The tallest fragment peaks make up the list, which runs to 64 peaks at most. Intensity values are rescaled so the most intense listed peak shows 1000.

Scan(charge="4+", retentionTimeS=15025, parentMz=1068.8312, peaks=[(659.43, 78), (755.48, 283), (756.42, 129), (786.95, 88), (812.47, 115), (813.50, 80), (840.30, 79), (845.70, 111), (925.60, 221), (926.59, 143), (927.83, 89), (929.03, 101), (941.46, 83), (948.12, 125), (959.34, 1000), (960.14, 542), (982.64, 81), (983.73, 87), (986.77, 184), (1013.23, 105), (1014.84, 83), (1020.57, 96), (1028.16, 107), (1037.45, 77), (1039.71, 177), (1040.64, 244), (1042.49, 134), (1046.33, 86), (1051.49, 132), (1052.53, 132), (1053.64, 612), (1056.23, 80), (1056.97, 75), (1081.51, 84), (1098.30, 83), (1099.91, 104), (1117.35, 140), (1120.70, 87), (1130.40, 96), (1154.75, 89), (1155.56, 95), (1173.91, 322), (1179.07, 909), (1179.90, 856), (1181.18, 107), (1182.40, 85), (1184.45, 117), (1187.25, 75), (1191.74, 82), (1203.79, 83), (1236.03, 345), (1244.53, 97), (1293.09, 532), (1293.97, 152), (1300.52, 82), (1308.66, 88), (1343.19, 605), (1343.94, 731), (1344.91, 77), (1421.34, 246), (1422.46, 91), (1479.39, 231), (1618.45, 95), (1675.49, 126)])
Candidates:
1. [+229.1629]-VAGAGAVGLGGDYDGVTNLPVGLEDVSK[+229.1629]YPDLIAELLR: 90%
Modifications: a TMT 6/10/11-plex tag on the N-terminus and a TMT 6/10/11-plex tag on K28
Molecular formula: C186[13C]8H313N45[15N]2O60
Mass error: -3.2 ppm
Cleavages seen: 10 of 37
Organism: Rattus norvegicus
Measured neutral mass: 4271.296 Da
Stretches of unproven order: V1-V7, G11-D12, D14-V16, T17-L19, G22-R38
Assignments:
ion	m/z
b19^2	959.34
y19^2	1179.07
y22^2	1343.19
b7	755.48
b9	925.60
y9 or b11	1039.71
b9 iso1	926.59
b7 iso1	756.42
b8	812.47
y18^2	1130.40
b12	1154.75
b10	982.64
b13^2	659.43
b21^2	1056.97

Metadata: The specimen is from Rattus norvegicus. Protease: trypsin. Note that the data were acquired on Orbitrap Fusion Lumos with CID fragmentation. Expect fragment mass errors of up to 0.5 m/z.